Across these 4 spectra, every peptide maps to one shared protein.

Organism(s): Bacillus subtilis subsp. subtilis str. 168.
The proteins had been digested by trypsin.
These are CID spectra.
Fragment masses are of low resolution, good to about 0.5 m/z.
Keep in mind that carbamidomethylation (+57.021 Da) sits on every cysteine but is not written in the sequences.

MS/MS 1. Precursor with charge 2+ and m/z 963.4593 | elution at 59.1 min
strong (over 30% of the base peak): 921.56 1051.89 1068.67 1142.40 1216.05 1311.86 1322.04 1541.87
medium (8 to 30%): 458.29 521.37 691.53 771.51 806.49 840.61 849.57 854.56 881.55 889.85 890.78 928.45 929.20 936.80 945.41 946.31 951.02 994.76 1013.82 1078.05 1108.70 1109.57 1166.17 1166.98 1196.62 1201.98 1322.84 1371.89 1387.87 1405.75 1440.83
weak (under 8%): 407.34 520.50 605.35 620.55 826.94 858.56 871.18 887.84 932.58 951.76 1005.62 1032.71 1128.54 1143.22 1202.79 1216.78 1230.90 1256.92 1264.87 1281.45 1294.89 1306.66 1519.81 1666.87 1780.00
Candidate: DIGVTEDQFDDAVNFLK (0.99)
Peaks accounted for: 407.34 y3, 458.29 a5, 521.37 y4, 620.55 y5, 691.53 y6, 771.51 y13²⁺, 806.49 y7, 840.61 y15-H2O²⁺ or b8-H2O, 849.57 y15²⁺, 858.56 b8, 921.56 y8, 1005.62 b9, 1068.67 y9, 1196.62 y10, 1306.66 b12, 1311.86 y11, 1387.87 b13-H2O, 1405.75 b13, 1440.83 y12, 1519.81 b14, 1541.87 y13, 1666.87 b15, 1780.00 b16

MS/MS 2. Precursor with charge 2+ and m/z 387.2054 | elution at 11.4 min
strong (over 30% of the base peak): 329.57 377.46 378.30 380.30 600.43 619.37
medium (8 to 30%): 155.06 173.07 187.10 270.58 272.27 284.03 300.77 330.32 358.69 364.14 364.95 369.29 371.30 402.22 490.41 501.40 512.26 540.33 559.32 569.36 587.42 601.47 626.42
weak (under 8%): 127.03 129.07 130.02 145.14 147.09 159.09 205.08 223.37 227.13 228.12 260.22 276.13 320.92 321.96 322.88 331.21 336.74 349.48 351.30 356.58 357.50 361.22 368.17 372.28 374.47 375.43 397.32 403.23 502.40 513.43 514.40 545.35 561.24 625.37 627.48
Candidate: GPELTEK (0.99)
Peaks accounted for: 127.03 a2, 147.09 y1, 155.06 b2, 276.13 y2, 284.03 b3, 358.69 y6²⁺, 378.30 p-H2O²⁺, 397.32 b4, 490.41 y4, 619.37 y5

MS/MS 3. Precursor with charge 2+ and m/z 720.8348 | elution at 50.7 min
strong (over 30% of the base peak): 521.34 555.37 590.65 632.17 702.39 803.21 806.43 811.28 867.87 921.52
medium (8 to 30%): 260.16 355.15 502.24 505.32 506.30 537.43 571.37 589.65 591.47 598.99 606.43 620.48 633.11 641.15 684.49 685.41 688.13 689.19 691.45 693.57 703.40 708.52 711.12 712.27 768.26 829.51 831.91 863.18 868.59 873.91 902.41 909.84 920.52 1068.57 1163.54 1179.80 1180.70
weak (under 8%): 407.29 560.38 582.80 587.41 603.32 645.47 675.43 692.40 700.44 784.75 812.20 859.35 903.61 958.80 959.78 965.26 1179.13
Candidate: EDQFDDAVNFLK (0.99)
Peaks accounted for: 260.16 y2, 355.15 b3-H2O, 407.29 y3, 502.24 b4-H2O, 521.34 y4, 598.99 y10²⁺, 603.32 y5-NH3, 620.48 y5, 691.45 y6, 692.40 y6 M+1, 806.43 y7, 902.41 b8-H2O, 920.52 b8, 921.52 y8, 1068.57 y9, 1163.54 b10-H2O

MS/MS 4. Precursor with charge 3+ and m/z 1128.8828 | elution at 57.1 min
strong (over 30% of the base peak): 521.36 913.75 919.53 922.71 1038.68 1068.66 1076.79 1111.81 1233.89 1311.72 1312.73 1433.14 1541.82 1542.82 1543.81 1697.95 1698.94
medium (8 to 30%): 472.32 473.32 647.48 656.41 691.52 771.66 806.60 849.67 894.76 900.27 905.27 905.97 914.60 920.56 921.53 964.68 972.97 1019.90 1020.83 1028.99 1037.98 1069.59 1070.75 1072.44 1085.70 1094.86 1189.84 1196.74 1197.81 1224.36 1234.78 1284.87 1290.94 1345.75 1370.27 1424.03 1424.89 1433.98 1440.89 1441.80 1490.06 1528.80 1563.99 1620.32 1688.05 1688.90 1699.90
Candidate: KEIFEGNTPLSENDIGVTEDQFDDAVNFLK (0.90)
Peaks accounted for: 521.36 y4, 647.48 b5, 656.41 y11²⁺, 691.52 y6, 771.66 y13²⁺, 806.60 y7, 849.67 y15²⁺, 905.97 y16²⁺, 913.75 b17-H2O²⁺, 919.53 b8, 920.56 b8 M+1, 921.53 y8, 922.71 b17²⁺, 972.97 b18²⁺, 1020.83 y18²⁺, 1037.98 b19²⁺, 1068.66 y9, 1069.59 y9 M+1, 1196.74 y10, 1233.89 y22²⁺, 1311.72 y11, 1312.73 y11 M+1, 1345.75 b12, 1433.14 b26²⁺, 1440.89 y12, 1441.80 b13-H2O, 1490.06 b27²⁺, 1541.82 y13, 1542.82 y13 M+1, 1688.05 b15, 1688.90 b15 M+1, 1697.95 y15, 1698.94 y15 M+1

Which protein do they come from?
Uncharacterized protein YjcQ (yjcQ, O31639).

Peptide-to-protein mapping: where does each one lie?
KEIFEGNTPLSENDIGVTEDQFDDAVNFLK (12-41), DIGVTEDQFDDAVNFLK (25-41), EDQFDDAVNFLK (30-41), GPELTEK (62-68).

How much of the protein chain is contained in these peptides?
Of 94 residues, they cover 37 (39%).